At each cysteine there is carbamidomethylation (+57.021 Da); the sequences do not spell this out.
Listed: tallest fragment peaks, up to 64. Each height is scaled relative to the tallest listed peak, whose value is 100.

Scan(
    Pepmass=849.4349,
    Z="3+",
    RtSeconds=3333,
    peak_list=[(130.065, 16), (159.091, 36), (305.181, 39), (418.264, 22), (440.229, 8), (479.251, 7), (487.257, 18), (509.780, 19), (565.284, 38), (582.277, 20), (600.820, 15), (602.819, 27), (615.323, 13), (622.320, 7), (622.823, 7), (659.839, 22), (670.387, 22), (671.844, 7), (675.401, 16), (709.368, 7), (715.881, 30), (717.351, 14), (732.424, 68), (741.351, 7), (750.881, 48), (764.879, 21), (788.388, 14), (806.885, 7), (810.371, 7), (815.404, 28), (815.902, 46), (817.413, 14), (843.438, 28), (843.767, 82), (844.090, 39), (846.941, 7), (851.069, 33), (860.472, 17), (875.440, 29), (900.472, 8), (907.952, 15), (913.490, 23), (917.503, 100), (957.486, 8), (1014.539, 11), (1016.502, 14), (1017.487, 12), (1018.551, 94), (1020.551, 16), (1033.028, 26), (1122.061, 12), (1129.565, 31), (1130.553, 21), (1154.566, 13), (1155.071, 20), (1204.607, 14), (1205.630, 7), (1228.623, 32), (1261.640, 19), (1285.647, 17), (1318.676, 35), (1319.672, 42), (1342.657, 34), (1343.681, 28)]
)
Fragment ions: 159.09 -> Imm-W; 305.18 -> y3; 418.26 -> y4; 509.78 -> y11++; 565.28 -> b10++; 602.82 -> y12++; 622.32 -> y13-H2O++; 622.82 -> y13-NH3++; 659.84 -> y14++; 670.39 -> b6; 671.84 -> b13++; 675.40 -> y7; 709.37 -> y15++; 732.42 -> y8; 764.88 -> b14++; 806.89 -> b15-NH3++; 815.40 -> b15++; 815.90 -> b15++ isotope; 817.41 -> y17++; 843.44 -> p-H2O+++; 843.77 -> p-NH3+++; 860.47 -> y9; 900.47 -> y10-NH3; 907.95 -> b17++; 913.49 -> b8; 917.50 -> y10; 1014.54 -> b9; 1018.55 -> y11; 1129.57 -> b10; 1228.62 -> b11; 1261.64 -> y13; 1285.65 -> b12; 1318.68 -> y14; 1319.67 -> y14 isotope; 1342.66 -> b13
Rank 1: GQ(deam)IKEIGWTDVGGWTGQGGSILGTK
Confidence: 0.99
Mods: deamidation on Q2 | Error: +0.6 ppm | Backbone bonds with an ion: 14 of 24 | From protein: ATP-dependent 6-phosphofructokinase, platelet type (PFKP, Q01813) | Organism: Homo sapiens | Precursor neutral mass: 2545.283 Da | Order taken from the database: G1-I6, G7-W8, G19-I21, G23-K25

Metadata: Sample from Homo sapiens. Cleavage enzyme: trypsin. These are HCD spectra.